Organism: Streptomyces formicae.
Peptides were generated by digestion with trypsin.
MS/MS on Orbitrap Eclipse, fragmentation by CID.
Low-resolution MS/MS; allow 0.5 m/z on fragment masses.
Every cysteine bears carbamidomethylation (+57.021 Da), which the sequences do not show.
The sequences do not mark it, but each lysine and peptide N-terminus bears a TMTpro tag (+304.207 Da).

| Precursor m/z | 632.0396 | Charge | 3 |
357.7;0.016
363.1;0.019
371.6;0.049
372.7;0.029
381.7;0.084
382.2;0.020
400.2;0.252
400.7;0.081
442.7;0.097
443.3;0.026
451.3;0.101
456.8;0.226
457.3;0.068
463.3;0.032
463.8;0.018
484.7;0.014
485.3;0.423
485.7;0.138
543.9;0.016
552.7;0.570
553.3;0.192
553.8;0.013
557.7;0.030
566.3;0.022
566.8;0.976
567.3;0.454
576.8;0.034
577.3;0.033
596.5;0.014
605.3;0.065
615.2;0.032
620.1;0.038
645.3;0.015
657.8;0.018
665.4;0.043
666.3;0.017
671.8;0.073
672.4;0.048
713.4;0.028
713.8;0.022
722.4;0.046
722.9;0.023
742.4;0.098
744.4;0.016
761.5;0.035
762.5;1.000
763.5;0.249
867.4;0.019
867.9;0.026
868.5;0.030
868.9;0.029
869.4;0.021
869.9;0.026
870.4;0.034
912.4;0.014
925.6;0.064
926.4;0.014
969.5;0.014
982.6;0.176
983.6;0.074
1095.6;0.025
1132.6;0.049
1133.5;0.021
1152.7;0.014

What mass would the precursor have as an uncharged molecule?
1893.097 Da, calculated as (m/z − 1.00728) × 3.

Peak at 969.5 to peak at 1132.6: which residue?
Observed difference: 163.1. Matching residue: tyrosine (Y). Residue mass: 163.1.

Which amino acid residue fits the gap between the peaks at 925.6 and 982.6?
Measured gap 57.0 versus residue mass 57.0: a match to glycine (G).

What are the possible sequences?
AASAHGIGYPLTK (secure, 99%)

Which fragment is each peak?
y4 at 762.5; b9²⁺ at 566.8; b8²⁺ at 485.3; b6²⁺ at 400.2; y4 iso1 at 763.5; b7²⁺ at 456.8; y6 at 982.6; y1 at 451.3; b5 at 742.4; y4²⁺ at 381.7; y6 iso1 at 983.6; b4 at 605.3; y5 at 925.6; b9 at 1132.6; b12²⁺ at 722.4; y3 at 665.4; y8²⁺ at 576.8; b10²⁺ at 615.2; y5²⁺ at 463.3; b12-H2O²⁺ at 713.4; y7 at 1095.6; b9 iso1 at 1133.5; y3 iso1 at 666.3; y8 at 1152.7; y5 iso1 at 926.4; b8 at 969.5

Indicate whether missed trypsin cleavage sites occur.
No missed sites.

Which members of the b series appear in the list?
b4, b5, b6, b7, b8, b9, b10 and b12.

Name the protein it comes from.
3-oxoacyl-[acyl-carrier protein] reductase (KY5_7357c, A0A291QLQ4), residues 152 to 164.

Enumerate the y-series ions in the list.
y1, y3, y4, y5, y6, y7 and y8.